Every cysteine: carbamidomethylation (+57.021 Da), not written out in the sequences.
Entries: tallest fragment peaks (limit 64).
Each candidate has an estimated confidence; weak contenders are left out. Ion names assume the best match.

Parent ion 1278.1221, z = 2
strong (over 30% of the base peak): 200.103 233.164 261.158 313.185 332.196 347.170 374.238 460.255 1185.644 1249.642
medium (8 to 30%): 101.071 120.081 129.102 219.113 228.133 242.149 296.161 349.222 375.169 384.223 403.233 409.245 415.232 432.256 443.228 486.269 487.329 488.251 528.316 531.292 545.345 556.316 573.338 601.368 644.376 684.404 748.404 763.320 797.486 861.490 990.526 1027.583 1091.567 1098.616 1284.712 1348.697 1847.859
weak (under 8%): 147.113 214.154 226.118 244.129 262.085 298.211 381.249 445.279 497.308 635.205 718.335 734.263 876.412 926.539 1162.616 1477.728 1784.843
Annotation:
  101.071 Q immonium
  120.081 F immonium
  129.102 y1-H2O
  147.113 y1
  200.103 int. AQ
  214.154 int. QL-CO
  219.113 int. FA
  228.133 int. NI
  233.164 a2
  242.149 int. QL
  244.129 y2-NH3
  261.158 b2
  262.085 int. M[Oxidation]N
  313.185 int. AQL
  332.196 b3
  347.170 int. FAQ
  374.238 y3
  375.169 int. LM[Oxidation]N
  384.223 int. AQLA
  443.228 b4-NH3
  460.255 b4
  487.329 y4
  488.251 int. LM[Oxidation]NI
  545.345 a5
  556.316 b5-NH3
  573.338 b5
  601.368 y5
  644.376 b6
  684.404 y6-CH4SO
  748.404 y6
  797.486 y7-CH4SO
  861.490 y7
  990.526 y8
  1091.567 y9
  1098.616 y10-CH4SO
  1162.616 y10
  1185.644 y11-CH4SO
  1249.642 y11
  1284.712 y12-CH4SO
  1348.697 y12
  1477.728 y13
  1847.859 y17-CH4SO
Putative IDs: {"LFAQLAGDDM[Oxidation]EVSATELM[Oxidation]NILNK": "99%"}
Molecular formula: C109H179N27O39S2; Calculated mass: 2554.2295 Da; Bond coverage: 17 of 22; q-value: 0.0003; Neutral mass: 2554.230 Da

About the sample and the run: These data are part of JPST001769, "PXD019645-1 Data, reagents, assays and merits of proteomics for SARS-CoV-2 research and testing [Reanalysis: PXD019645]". The peptides result from digestion with trypsin. Note that the instrument was Orbitrap Fusion Lumos.